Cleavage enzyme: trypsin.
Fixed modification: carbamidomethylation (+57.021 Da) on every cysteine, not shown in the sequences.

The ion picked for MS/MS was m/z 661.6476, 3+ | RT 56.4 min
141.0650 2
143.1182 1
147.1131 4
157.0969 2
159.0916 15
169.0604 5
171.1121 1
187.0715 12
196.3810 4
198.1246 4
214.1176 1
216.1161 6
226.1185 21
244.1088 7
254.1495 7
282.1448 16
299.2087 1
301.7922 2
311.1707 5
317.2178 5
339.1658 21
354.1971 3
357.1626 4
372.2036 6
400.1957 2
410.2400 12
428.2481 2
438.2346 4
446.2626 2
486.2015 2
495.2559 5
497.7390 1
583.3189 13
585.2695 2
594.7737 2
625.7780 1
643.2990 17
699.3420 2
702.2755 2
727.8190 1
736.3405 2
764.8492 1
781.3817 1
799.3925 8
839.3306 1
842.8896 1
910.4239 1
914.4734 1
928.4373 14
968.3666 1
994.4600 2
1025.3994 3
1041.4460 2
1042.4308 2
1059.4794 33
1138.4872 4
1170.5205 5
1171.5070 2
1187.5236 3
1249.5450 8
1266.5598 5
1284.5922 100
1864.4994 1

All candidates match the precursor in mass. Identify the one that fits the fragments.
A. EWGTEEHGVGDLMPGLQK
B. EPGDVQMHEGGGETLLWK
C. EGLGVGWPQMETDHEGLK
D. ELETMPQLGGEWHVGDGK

Option C. Matching the b and y ions to the spectrum gives 1 for A, 1 for B, 12 for C and 1 for D.

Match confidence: 0.99
Fragment ions: 147.1131: y1; 317.2178: y3; 446.2626: y4; 583.3189: y5; 799.3925: y7; 400.1957: y7^2; 928.4373: y8; 1059.4794: y9; 1187.5236: y10; 1284.5922: y11; 187.0715: b2; 699.3420: b7; 299.2087: y3-18; 428.2481: y4-18; 781.3817: y7-18; 910.4239: y8-18; 1170.5205: y10-17; 585.2695: y10-18^2; 1266.5598: y11-18; 169.0604: b2-18; 282.1448: b3-18; 339.1658: b4-18; 438.2346: b5-18; 495.2559: b6-18; 143.1182: internal-GL-28; 157.0969: internal-GV; 171.1121: internal-GL; 198.1246: internal-PQ-28; 214.1176: internal-GVG; 226.1185: internal-PQ; 244.1088: internal-GW; 486.2015: internal-PQME; 702.2755: internal-PQMETD; 159.0916: W immonium